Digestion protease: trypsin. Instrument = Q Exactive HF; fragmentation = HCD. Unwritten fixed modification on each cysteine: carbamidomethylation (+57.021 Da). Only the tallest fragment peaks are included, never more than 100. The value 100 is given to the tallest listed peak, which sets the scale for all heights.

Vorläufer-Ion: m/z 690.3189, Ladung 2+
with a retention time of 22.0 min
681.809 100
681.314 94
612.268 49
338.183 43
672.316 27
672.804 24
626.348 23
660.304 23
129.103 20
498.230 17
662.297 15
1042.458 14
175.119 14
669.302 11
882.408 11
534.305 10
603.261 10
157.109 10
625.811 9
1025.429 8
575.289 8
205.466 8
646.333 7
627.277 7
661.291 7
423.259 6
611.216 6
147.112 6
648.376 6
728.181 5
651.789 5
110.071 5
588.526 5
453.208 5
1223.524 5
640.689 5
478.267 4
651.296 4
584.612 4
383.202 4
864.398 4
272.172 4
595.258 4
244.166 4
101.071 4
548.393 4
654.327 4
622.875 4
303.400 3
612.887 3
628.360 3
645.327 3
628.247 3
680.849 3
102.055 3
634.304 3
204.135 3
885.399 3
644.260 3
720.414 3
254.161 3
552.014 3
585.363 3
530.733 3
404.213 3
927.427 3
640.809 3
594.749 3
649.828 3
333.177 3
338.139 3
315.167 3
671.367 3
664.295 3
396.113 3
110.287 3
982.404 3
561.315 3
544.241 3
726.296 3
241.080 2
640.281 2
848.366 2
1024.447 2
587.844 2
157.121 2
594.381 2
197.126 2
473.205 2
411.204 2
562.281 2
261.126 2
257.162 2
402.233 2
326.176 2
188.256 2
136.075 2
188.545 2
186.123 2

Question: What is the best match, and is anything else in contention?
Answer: {"RPEDESGRDYR": 0.99}

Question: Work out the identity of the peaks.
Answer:
- 175.119: y1
- 338.183: y2
- 453.208: y3
- 882.408: y7
- 1223.524: y10
- 612.268: y10^2+
- 254.161: b2
- 383.202: b3
- 498.230: b4
- 627.277: b5
- 927.427: b8
- 1042.458: b9
- 603.261: b10^2+
- 157.109: y1-H2O
- 864.398: y7-H2O
- 1024.447: b9-H2O
- 1025.429: b9-NH3
- 594.749: b10-NH3^2+
- 681.314: prec-H2O^2+
- 681.809: prec-NH3^2+
- 102.055: imm(E)
- 136.075: imm(Y)

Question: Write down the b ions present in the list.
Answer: b2, b3, b4, b5, b8, b9 and b10.